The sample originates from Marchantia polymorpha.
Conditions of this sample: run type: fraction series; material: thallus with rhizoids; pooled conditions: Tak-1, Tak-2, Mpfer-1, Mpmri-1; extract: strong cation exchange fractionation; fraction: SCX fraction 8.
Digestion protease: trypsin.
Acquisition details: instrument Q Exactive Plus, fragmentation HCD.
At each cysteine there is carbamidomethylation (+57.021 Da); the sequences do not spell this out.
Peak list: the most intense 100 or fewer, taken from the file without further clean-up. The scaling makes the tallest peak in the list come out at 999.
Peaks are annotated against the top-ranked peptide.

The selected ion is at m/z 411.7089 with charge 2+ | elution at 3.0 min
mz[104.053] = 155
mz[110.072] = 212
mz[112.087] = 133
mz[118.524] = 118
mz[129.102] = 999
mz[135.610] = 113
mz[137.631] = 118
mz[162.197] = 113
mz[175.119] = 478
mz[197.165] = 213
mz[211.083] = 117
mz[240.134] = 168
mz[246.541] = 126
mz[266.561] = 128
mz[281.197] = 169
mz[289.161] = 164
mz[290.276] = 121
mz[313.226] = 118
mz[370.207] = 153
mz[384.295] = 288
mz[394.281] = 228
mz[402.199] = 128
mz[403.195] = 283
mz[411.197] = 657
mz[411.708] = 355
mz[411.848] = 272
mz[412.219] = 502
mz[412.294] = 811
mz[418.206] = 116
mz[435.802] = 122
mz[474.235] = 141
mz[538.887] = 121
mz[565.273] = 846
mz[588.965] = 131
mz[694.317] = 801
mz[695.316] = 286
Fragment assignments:
112.09	imm(R-NH3)
175.12	y1
240.13	b2-H2O
289.16	y3
403.20	prec-NH3^2
411.71	prec^2
418.21	y4
565.27	y5
694.32	y6
695.32	y6 13C
Candidate: KEFEGGR - 99%
Mods: none; Mass error: +0.1 ppm; Source protein: Replication factor C subunit 1 (AXG93_4697s1070, A0A176VQ97); Position in protein: 872-878; Stretches of unproven order: none